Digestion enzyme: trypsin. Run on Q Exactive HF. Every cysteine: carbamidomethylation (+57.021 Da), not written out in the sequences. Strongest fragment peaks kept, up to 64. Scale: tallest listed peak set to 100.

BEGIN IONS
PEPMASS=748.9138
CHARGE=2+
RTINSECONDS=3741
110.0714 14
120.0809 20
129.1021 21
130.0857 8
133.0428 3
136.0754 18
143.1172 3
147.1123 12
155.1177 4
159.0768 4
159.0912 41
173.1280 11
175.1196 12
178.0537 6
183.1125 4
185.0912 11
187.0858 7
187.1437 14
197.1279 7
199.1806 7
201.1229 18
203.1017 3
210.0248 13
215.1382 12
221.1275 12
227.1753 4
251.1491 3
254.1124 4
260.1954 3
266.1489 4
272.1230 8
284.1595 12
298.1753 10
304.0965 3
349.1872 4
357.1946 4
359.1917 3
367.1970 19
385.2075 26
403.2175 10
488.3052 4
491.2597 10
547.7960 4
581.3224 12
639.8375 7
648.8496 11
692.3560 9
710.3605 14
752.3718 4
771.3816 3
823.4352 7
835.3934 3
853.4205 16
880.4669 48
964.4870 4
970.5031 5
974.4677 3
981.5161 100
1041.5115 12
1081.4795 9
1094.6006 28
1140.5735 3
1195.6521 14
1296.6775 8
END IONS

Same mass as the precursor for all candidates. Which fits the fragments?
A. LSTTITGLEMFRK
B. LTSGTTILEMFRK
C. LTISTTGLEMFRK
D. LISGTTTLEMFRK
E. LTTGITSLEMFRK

A fits best.

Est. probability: 0.99
Fragment annotation:
  120.0809 immonium F
  129.1021 y1-H2O+
  130.0857 y1-NH3+
  147.1123 y1+
  159.0768 internal TG
  173.1280 a2+
  183.1125 b2-H2O+
  185.0912 internal TT-H2O
  187.1437 internal TI-CO
  197.1279 internal TI-H2O
  201.1229 b2+
  203.1017 internal TT
  215.1382 internal TI
  284.1595 b3-H2O+
  385.2075 b4-H2O+
  403.2175 b4+
  491.2597 y8++
  547.7960 y9++
  581.3224 y4+
  639.8375 y11-H2O++
  648.8496 y11++
  692.3560 y12++
  710.3605 y5+
  823.4352 y6+
  880.4669 y7+
  964.4870 y8-NH3+
  981.5161 y8+
  1094.6006 y9+
  1195.6521 y10+
  1296.6775 y11+